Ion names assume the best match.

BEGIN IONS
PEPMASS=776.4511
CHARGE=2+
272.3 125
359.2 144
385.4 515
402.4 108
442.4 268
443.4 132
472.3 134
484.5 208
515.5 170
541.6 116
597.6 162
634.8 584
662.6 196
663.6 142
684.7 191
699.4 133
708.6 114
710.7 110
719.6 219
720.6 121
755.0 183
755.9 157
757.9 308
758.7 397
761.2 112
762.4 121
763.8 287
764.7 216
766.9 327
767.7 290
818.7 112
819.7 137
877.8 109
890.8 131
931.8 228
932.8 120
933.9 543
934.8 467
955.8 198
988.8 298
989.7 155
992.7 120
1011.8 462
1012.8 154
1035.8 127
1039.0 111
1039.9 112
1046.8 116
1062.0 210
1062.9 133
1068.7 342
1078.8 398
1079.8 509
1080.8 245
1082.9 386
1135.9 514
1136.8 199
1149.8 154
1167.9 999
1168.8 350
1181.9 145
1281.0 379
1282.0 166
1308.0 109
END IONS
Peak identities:
  272.3 y2
  385.4 y3
  484.5 y4
  597.6 y5
  710.7 y6
  1011.8 y9
  1082.9 y10
  1181.9 y11
  684.7 y12 2+
  541.6 b5
  955.8 b9
  1068.7 b10
  1167.9 b11
  1281.0 b12
  1149.8 b11-H2O
  442.4 a4
  1012.8 y9 isotope
  1168.8 b11 isotope
  1282.0 b12 isotope
Sequences that fit:
- LAWVAGDELLVLPR (prob. 0.99)
PTMs: none
Elemental formula: C73H118N18O19
Intensity explained: 36%
Backbone bonds with an ion: 9 of 13
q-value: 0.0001
Order not shown by the fragments: L1-A2, G6-E8, P13-R14

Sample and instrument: The biological material was derived from Selaginella moellendorffii. Recorded for this sample: run type: fraction series; material: green tissue; extract: native protein extract, size exclusion chromatography; fraction: SEC fraction 20. The sample was digested using trypsin. The peptides were measured on Orbitrap Fusion Lumos. Low-resolution MS/MS; allow 0.5 m/z on fragment masses.